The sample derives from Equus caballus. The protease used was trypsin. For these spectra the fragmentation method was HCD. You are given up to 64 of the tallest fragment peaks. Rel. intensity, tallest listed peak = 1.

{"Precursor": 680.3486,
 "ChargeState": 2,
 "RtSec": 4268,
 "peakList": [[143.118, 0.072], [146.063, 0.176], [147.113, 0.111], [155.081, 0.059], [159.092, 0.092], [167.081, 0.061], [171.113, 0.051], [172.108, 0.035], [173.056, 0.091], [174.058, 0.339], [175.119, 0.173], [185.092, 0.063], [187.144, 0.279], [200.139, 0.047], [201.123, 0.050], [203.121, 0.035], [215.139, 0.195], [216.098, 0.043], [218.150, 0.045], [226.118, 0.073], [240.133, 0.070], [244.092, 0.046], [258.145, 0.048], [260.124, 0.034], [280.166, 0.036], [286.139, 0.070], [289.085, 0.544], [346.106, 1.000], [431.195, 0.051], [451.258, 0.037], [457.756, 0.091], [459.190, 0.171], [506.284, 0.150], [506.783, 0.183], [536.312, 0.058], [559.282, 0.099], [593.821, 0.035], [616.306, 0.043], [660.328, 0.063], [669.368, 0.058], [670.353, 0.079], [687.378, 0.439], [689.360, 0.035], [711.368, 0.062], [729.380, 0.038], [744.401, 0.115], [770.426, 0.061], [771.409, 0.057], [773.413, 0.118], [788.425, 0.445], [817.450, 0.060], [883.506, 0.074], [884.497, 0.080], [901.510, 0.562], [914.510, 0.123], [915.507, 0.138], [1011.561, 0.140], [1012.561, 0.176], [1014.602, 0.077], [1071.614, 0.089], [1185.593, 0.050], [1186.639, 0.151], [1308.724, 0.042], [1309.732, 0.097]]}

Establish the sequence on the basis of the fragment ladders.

The precursor, m/z 680.3486 with charge state 2+, has neutral mass 1358.683 Da.

y ladder, read from the C-terminal end, beginning with water plus a proton (19.018):
y1 147.113: +128.095 = K
y2 218.150: +71.037 = A
y ion 687.378: +469.228 = an unassigned stretch
y ion 788.425: +101.047 = T
y ion 901.510: +113.085 = L/I
y ion 1014.602: +113.092 = L/I
y ion 1071.614: +57.012 = G
y ion 1186.639: +115.025 = D
Interval from the last y ion to the full peptide (MH+): 173.05 = M with the terminal +42.01

b ladder from the N-terminus, baseline proton = 1.007:
b1 174.058: +173.051 = M with the terminal +42.01
b2 289.085: +115.027 = D
b3 346.106: +57.021 = G
b4 459.190: +113.084 = L/I

From these steps alone: (+42.01)-MDGLLT[469.228]AK. L stands for leucine or isoleucine, which have the same mass.

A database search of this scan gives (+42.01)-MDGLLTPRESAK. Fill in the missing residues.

PRES accounts for the 469.228 gap (calc. 469.228).
Total: 1358.686 Da calculated, 1358.683 Da from the precursor.

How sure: 99%
Peak identities: y(1) +K (147.113); y(2) +A (218.150); y(6) (687.378); y(7) +T (788.425); y(8) +L (901.510); y(8)²⁺ (451.258); y(9) +L (1014.602); y(10) +G (1071.614); y(10)²⁺ (536.312); y(11) +D (1186.639); y(11)²⁺ (593.821); b(1) +(+42.01)-M (174.058); b(2) +D (289.085); b(3) +G (346.106); b(4) +L (459.190); y(2)-H2O (200.139); y(2)-NH3 (201.123); y(6)-H2O (669.368); y(6)-NH3 (670.353); y(8)-H2O (883.506); a(1) (146.063); a(4) (431.195); GL-CO internal (143.118); GL internal (171.113); DG internal (173.056); LT-CO internal (187.144); LT internal (215.139); DGL internal (286.139)